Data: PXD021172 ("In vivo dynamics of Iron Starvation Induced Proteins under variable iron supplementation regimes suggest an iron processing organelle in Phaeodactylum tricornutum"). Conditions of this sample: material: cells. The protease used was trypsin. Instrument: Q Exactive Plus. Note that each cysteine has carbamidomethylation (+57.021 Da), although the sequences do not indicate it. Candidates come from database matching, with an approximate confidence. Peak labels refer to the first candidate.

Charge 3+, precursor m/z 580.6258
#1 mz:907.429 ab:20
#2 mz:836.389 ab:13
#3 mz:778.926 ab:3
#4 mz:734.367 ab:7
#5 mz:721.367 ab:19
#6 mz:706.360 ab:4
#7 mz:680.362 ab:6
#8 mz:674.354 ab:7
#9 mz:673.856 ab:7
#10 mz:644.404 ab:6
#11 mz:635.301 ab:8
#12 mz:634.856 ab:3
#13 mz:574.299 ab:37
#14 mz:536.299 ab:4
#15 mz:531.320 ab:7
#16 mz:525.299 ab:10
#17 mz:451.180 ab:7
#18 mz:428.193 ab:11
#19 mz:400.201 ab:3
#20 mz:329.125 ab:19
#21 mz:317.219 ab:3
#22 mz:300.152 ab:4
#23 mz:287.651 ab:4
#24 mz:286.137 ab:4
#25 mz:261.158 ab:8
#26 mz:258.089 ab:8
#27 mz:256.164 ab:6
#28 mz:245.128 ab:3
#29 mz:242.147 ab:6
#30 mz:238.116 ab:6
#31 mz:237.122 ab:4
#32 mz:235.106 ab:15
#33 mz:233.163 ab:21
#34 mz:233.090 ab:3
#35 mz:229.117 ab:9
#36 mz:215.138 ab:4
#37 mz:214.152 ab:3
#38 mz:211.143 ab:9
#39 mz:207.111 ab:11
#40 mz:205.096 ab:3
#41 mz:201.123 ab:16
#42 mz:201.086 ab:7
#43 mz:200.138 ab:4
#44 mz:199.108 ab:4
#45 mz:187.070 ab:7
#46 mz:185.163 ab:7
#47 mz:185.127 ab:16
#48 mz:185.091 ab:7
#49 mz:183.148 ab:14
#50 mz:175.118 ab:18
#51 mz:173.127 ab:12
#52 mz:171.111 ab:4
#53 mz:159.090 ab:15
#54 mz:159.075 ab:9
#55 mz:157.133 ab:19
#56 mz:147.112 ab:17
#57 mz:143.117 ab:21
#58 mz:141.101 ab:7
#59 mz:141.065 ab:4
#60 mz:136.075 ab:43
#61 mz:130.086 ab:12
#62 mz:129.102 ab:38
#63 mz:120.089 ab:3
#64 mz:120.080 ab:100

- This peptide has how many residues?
  The peptide has 16 residues.

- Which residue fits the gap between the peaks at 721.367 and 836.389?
  A difference of 115.022 is observed; it matches aspartate (D), residue mass 115.027.

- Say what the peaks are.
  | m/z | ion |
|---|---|
| 147.11 | y1 |
| 317.22 | y3 |
| 574.30 | y5 |
| 287.65 | y5++ |
| 721.37 | y6 |
| 836.39 | y7 |
| 907.43 | y8 |
| 185.13 | b2 |
| 256.16 | b3 |
| 635.30 | b6 |
| 734.37 | b7 |
| 129.10 | y1-H2O |
| 130.09 | y1-NH3 |
| 157.13 | a2 |
| 143.12 | int(VA-CO) |
| 159.08 | int(AD-CO) |
| 171.11 | int(VA) |
| 187.07 | int(AD) |
| 207.11 | int(AY-CO) |
| 235.11 | int(AY) |
| 245.13 | int(FP) |
| 258.09 | int(PC) |
| 286.14 | int(VAD) |
| 329.13 | int(PCA) |
| 428.19 | int(PCAV) |
| 451.18 | int(AYTD) |
| 120.08 | immonium F |
| 136.08 | immonium Y |

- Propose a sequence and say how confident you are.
  LAAYTDVVADFPCAVK (very high, 99%)